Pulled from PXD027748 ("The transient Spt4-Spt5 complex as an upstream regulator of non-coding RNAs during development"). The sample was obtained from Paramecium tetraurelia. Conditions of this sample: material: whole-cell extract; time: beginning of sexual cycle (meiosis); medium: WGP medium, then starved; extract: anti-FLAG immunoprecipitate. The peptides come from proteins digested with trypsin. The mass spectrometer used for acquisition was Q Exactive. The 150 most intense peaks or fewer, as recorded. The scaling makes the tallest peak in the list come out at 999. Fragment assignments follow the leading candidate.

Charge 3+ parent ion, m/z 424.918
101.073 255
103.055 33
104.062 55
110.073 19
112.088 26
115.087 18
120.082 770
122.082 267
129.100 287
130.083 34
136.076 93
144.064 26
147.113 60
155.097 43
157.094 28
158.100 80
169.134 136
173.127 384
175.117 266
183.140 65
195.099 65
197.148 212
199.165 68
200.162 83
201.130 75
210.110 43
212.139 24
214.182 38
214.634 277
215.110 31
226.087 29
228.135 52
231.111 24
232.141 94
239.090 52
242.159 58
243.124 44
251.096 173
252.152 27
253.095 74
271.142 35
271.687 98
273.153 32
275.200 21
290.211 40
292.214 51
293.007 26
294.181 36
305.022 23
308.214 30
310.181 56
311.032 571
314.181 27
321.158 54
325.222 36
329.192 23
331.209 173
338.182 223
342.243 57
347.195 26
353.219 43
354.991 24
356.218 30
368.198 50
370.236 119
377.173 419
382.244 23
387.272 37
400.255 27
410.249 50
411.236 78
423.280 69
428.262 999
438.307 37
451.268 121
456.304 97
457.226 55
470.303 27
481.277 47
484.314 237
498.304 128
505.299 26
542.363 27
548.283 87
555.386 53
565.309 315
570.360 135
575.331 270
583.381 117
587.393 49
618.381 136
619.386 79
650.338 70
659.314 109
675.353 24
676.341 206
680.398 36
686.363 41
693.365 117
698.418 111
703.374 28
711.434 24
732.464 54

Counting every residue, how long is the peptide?
A total of 12 residues.

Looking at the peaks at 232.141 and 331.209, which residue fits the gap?
A gap of 99.068 fits valine (V), residue mass 99.068.

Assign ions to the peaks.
[(175.117, "y1+"), (232.141, "y2+"), (331.209, "y3+"), (428.262, "y4+"), (214.634, "y4++"), (575.331, "y5+"), (400.255, "b4+"), (570.360, "b6+"), (698.418, "b7+"), (215.110, "y2-NH3+"), (314.181, "y3-NH3+"), (410.249, "y4-H2O+"), (411.236, "y4-NH3+"), (686.363, "y6-NH3+"), (382.244, "b4-H2O+"), (173.127, "a2+"), (542.363, "a6+"), (112.088, "Imm-R-NH3"), (120.082, "Imm-F")]

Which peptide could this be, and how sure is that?
SLKAGLQFPVGR 0.99

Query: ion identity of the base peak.
It is y4+ at m/z 428.262: the last 4 residues (PVGR), charge 1+.

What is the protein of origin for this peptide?
Histone H2A (GSPATT00009702001, A0CRH0), residues 144 to 155 (other genes whose proteins hold it: 5).